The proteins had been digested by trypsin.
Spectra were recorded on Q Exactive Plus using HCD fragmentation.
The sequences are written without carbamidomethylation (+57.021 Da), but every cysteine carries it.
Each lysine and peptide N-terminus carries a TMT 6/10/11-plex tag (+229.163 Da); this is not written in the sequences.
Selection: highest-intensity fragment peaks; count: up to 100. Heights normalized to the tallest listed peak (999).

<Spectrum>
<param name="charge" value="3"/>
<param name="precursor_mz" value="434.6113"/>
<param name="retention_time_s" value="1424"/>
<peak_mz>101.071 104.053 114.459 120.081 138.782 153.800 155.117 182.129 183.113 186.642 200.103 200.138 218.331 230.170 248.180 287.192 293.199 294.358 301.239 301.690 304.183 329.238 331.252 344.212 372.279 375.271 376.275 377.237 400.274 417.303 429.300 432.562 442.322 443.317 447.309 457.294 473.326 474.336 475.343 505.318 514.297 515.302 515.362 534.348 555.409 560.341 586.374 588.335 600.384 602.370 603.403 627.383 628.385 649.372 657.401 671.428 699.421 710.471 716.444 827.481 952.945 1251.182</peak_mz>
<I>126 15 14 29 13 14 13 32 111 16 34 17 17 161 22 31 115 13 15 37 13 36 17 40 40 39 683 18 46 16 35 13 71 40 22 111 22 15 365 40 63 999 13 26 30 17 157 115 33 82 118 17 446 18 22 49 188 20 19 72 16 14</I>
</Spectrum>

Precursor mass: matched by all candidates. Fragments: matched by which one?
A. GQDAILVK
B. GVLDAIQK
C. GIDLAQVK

C
How many b and y ions does each candidate match? 4 for A, 2 for B and 9 for C.

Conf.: confident
Ion assignments: 101.071 imm(Q), 200.103 AQ internal, 230.170 whole tag, 287.192 b1, 372.279 a2, 376.275 y1, 400.274 b2, 475.343 y2, 515.302 b3, 586.374 y3-NH3, 603.403 y3, 628.385 b4, 671.428 a5, 699.421 b5, 827.481 b6